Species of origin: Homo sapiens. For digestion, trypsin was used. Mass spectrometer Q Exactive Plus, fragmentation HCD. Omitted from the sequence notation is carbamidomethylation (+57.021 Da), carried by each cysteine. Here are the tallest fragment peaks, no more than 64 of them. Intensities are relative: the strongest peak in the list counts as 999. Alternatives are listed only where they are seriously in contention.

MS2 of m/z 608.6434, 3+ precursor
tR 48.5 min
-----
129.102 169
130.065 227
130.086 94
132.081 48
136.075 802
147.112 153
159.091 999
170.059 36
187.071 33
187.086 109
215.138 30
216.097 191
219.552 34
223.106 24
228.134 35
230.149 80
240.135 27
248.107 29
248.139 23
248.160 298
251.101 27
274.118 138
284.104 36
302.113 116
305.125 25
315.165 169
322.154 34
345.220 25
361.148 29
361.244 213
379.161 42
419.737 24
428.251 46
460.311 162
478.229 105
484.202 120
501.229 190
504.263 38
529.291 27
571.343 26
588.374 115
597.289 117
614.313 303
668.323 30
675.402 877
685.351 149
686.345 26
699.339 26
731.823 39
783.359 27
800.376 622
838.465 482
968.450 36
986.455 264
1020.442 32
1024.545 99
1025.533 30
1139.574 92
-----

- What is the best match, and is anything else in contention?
  KEENLADWYSQVITK
Probability correct: 0.99

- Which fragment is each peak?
  129.102: y(1)-18; 130.086: y(1)-17; 136.075: imm(Y); 147.112: y(1); 159.091: imm(W); 187.071: internal AD; 215.138: internal IT; 216.097: internal SQ; 223.106: internal YS-28; 228.134: internal NL; 230.149: a(2); 240.135: b(2)-18; 248.160: y(2); 251.101: internal YS; 274.118: internal DW-28; 302.113: internal DW; 315.165: internal SQV; 361.148: internal YSQ-18; 361.244: y(3); 379.161: internal YSQ; 419.737: y(7)^2; 428.251: internal SQVI; 460.311: y(4); 478.229: internal YSQV; 484.202: b(4)-17; 501.229: b(4); 504.263: y(8)-17^2; 571.343: y(5)-17; 588.374: y(5); 597.289: b(5)-17; 614.313: b(5); 668.323: b(6)-17; 675.402: y(6); 685.351: b(6); 800.376: b(7); 838.465: y(7); 968.450: b(8)-18; 986.455: b(8); 1024.545: y(8); 1139.574: y(9)

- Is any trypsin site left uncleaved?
  Number missed: 1, directly after K1.

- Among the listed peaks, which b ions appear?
  b4, b5, b6, b7 and b8.

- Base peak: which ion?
  m/z 159.091 is identified as imm(W), representing the immonium ion of tryptophan.